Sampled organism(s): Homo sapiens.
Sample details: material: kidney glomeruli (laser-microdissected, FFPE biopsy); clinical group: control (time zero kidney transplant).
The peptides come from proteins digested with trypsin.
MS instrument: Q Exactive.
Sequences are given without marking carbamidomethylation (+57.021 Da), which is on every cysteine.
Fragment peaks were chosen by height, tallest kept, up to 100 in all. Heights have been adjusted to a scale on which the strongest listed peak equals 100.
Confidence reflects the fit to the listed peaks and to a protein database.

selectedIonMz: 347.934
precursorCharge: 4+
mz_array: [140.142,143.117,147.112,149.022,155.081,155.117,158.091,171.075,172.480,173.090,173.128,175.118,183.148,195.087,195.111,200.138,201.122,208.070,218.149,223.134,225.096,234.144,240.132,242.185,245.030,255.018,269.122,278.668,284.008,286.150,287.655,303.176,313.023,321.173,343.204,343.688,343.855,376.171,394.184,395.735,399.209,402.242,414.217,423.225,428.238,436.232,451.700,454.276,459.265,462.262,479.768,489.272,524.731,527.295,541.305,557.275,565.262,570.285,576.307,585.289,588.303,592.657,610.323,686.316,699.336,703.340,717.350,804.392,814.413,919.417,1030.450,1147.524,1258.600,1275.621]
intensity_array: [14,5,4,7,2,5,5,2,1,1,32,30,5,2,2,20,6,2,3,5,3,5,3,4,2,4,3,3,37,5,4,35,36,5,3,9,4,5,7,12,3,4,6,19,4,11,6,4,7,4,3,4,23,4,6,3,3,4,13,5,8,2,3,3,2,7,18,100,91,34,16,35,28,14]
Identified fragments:
m/z 158.091: y1-NH3
m/z 175.118: y1
m/z 223.134: y3²⁺
m/z 242.185: b2
m/z 287.655: y4²⁺
m/z 343.688: b6²⁺
m/z 394.184: y6-NH3²⁺
m/z 428.238: y3-NH3
m/z 451.700: y7-NH3²⁺
m/z 524.731: y8²⁺
m/z 557.275: y4-NH3
m/z 565.262: y9-H2O²⁺
m/z 686.316: y5-NH3
m/z 703.340: y5
m/z 804.392: y6
m/z 919.417: y7
m/z 1030.450: y8-H2O
m/z 1147.524: y9
m/z 1258.600: y10-NH3
m/z 1275.621: y10
Best match: IKVEN[+0.9840]TEENRR
Posterior probability: 99%
Chemical formula: C56H97N19O22
Bond coverage: 9 of 10
Protein match: Fructose-bisphosphate aldolase B (ALDOB, P05062)
Protein positions: 47-57
Neutral mass: 1387.707 Da
Residues whose order the peaks leave open: N9-R10